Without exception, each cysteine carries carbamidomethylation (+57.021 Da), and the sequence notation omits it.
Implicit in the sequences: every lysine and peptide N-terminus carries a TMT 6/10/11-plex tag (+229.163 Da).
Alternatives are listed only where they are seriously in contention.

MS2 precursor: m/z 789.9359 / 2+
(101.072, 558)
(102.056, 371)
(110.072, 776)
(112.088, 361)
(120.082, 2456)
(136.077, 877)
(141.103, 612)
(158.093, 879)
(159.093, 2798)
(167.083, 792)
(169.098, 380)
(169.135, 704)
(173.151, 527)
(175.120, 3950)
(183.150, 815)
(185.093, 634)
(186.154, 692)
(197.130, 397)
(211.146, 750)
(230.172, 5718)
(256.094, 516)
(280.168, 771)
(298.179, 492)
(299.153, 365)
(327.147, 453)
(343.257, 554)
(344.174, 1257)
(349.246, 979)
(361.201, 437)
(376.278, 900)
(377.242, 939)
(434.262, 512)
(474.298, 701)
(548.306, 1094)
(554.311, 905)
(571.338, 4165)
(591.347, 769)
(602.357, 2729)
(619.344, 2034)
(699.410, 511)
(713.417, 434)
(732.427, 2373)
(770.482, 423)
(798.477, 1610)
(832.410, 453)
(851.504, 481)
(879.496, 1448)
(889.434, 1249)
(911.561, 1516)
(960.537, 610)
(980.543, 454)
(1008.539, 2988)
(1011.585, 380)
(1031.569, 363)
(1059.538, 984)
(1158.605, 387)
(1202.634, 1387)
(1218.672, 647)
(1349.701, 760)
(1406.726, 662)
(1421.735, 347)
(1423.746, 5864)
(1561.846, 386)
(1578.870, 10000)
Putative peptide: FGNALFEPLWR - 99%
Chemical formula: C74[13C]4H112N17[15N]O17 | Calculated mass: 1577.8557 Da | Error: +1.0 ppm | Explained intensity: 61% | Bonds covered: 9 of 10 | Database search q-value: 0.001 | Source protein: Glucose-6-phosphate 1-dehydrogenase (zwf3, Q0JY26) | Residues: 189-199 | Species: Cupriavidus necator
Matched peaks:
m/z 175.12: y1
m/z 361.20: y2
m/z 571.34: y4
m/z 960.54: y7
m/z 1031.57: y8
m/z 1202.63: y10
m/z 377.24: b1
m/z 434.26: b2
m/z 548.31: b3
m/z 619.34: b4
m/z 732.43: b5
m/z 879.50: b6
m/z 1008.54: b7
m/z 1218.67: b9
m/z 158.09: y1-NH3
m/z 344.17: y2-NH3
m/z 554.31: y4-NH3
m/z 349.25: a1
m/z 591.35: a4
m/z 851.50: a6
m/z 980.54: a7
m/z 1578.87: p
m/z 102.06: imm E
m/z 112.09: imm R-NH3
m/z 120.08: imm F
m/z 159.09: imm W
m/z 230.17: cleaved tag

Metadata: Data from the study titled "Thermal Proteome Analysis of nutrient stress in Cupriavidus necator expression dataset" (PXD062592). The biological source of the sample is Cupriavidus necator H16. Experimental condition: strain: H16; material: cells. Protease used: trypsin. Mass spectrometer used: Q Exactive. Where isotope peaks gave a fragment's charge, it was converted to its singly charged m/z.